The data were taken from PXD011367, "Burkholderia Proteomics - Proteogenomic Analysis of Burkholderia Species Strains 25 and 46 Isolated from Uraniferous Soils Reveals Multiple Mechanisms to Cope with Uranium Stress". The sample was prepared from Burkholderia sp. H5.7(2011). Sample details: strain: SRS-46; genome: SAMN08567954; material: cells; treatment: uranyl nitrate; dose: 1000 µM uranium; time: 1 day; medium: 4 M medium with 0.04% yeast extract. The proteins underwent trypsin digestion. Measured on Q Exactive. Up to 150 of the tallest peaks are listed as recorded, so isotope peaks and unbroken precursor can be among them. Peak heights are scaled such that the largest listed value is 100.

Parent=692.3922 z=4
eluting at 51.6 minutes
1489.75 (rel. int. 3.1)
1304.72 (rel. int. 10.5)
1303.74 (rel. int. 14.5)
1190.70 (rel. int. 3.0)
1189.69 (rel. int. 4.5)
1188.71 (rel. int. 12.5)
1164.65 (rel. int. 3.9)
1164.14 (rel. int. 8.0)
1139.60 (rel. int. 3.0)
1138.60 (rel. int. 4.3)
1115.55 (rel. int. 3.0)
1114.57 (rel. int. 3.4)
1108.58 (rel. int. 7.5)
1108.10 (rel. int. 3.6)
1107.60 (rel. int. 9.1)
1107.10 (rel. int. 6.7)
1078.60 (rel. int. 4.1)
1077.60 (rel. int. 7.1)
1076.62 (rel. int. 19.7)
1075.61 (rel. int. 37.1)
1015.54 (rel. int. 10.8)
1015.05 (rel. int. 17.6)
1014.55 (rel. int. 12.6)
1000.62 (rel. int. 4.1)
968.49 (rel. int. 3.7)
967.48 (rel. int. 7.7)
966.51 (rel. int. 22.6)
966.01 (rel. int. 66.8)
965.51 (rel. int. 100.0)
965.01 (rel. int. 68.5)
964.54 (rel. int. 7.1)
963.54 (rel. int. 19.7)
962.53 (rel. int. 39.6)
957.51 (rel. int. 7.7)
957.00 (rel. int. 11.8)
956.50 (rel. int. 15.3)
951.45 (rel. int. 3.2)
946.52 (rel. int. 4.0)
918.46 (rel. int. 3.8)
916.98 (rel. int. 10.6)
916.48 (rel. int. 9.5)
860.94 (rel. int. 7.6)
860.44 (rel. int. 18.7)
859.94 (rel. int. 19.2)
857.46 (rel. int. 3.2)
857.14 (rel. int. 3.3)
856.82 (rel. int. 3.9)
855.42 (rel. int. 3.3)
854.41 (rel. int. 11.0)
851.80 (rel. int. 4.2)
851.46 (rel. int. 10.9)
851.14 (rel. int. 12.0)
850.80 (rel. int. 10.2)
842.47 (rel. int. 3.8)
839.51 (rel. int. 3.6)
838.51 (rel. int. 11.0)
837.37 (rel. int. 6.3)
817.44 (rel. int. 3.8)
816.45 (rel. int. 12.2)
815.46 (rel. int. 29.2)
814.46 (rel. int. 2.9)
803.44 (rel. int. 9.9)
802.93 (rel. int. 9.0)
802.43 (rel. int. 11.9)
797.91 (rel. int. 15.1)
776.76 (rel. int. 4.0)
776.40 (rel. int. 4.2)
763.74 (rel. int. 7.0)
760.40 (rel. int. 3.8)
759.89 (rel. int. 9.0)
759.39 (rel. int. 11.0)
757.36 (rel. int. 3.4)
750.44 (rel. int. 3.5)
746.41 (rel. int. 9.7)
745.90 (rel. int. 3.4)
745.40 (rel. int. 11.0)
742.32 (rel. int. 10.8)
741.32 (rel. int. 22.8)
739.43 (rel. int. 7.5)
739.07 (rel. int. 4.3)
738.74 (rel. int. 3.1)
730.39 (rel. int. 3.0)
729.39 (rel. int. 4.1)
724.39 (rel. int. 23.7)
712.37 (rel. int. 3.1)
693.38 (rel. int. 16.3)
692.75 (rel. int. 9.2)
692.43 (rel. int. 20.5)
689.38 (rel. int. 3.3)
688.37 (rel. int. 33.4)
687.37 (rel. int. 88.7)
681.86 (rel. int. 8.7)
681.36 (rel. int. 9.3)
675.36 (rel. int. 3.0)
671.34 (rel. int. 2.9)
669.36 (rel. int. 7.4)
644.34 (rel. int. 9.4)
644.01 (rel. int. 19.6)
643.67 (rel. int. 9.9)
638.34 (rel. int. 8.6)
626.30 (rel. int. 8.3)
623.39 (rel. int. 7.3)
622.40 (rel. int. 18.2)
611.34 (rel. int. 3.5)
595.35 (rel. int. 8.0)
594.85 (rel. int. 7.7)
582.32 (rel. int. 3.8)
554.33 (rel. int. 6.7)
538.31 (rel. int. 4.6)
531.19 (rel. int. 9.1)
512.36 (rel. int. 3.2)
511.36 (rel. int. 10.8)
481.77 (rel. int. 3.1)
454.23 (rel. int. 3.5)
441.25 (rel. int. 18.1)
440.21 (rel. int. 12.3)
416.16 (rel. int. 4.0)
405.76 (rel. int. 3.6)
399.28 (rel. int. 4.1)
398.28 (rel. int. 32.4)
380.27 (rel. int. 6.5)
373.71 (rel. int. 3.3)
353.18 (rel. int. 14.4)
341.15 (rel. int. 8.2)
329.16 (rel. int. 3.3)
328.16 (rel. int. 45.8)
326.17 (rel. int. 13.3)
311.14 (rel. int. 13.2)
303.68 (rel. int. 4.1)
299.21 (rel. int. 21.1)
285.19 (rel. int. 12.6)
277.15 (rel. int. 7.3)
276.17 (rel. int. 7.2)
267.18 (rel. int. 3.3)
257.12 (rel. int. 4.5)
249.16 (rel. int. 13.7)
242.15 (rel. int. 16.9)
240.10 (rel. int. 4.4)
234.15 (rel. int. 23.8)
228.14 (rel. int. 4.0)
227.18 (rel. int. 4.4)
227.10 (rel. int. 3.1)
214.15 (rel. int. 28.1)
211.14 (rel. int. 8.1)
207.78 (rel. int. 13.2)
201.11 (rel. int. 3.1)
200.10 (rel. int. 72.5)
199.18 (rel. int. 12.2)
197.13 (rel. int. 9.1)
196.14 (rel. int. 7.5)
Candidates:
- AQQILGKVPLDNWDILFKPENISK, 65%
- AQQILGKVPLDNWDILFKPENLSK, 25%
Observed mass: 2765.540 Da
Ions assigned (first sequence): 234.15 is y2 +SK | 687.37 is y6 | 815.46 is y7 +K | 962.53 is y8 +F | 481.77 is y8++ | 1075.61 is y9 +L | 538.31 is y9++ | 1188.71 is y10 +I | 594.85 is y10++ | 1303.74 is y11 +D | 745.40 is y12++ +W | 802.43 is y13++ +N | 859.94 is y14++ +D | 916.48 is y15++ +L | 965.01 is y16++ +P | 643.67 is y16+++ | 1014.55 is y17++ +V | 1107.10 is y19++ +GK | 200.10 is b2 +AQ | 328.16 is b3 +Q | 441.25 is b4 +I | 554.33 is b5 +L | 838.51 is b8 +GKV | 669.36 is y6-H2O | 956.50 is y16-NH3++ | 311.14 is b3-NH3 | 197.13 is internal-VP | 199.18 is internal-IL-CO | 211.14 is internal-PL | 214.15 is internal-QI-CO | 227.10 is internal-PE | 227.18 is internal-IL | 228.14 is internal-NI | 242.15 is internal-QI | 257.12 is internal-QQ | 276.17 is internal-FK | 285.19 is internal-GKV | 299.21 is internal-LGK | 326.17 is internal-PLD | 341.15 is internal-PEN | 398.28 is internal-LGKV | 416.16 is internal-DNW | 440.21 is internal-PLDN | 454.23 is internal-PENI | 531.19 is internal-DNWD | 626.30 is internal-PLDNW | 201.11 is b2 isotope | 329.16 is b3 isotope | 399.28 is internal-LGKV isotope | 595.35 is y10++ isotope | 644.01 is y16+++ isotope | 644.34 is y16+++ 2nd isotope | 688.37 is y6 isotope | 689.38 is y6 2nd isotope | 745.90 is y12++ isotope | 802.93 is y13++ isotope | 803.44 is y13++ 2nd isotope | 839.51 is b8 isotope | 860.44 is y14++ isotope | 860.94 is y14++ 2nd isotope | 916.98 is y15++ isotope | 957.00 is y16-NH3++ isotope | 957.51 is y16-NH3++ 2nd isotope | 963.54 is y8 isotope | 964.54 is y8 2nd isotope | 965.51 is y16++ isotope | 966.01 is y16++ 2nd isotope | 966.51 is y16++ 3rd isotope | 1015.05 is y17++ isotope | 1015.54 is y17++ 2nd isotope | 1076.62 is y9 isotope | 1107.60 is y19++ isotope | 1108.10 is y19++ 2nd isotope